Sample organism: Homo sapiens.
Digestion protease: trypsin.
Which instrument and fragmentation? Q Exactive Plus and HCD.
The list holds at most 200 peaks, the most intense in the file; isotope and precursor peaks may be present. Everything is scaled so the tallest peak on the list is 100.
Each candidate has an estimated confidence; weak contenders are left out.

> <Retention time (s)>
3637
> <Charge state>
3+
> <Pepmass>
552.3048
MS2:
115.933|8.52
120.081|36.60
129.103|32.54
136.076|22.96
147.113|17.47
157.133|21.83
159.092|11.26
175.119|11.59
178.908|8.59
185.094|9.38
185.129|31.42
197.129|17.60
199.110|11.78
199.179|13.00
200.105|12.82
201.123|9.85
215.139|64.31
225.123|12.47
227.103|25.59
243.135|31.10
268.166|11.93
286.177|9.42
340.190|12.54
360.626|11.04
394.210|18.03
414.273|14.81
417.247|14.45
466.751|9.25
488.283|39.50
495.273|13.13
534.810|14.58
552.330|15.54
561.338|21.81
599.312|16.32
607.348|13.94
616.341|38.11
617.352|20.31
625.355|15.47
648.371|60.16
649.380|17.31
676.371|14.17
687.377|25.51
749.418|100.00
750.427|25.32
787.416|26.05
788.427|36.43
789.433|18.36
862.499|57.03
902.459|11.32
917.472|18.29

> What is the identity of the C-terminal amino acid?
Arginine, symbol R.

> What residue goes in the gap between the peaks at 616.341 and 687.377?
That is a gap of 71.036, so it matches alanine (A) (residue mass 71.037).

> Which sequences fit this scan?
LATPELLETAQALER (0.99)

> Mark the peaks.
157.13: a2+, 175.12: y1+, 185.13: b2+, 268.17: b3-H2O+, 286.18: b3+, 340.19: int PEL, 417.25: y3+, 488.28: y4+, 599.31: y5-NH3+, 607.35: b6-H2O+, 616.34: y5+, 625.36: b6+, 676.37: y12-H2O++, 687.38: y6+, 788.43: y7+, 789.43: y7+ isotope, 917.47: y8+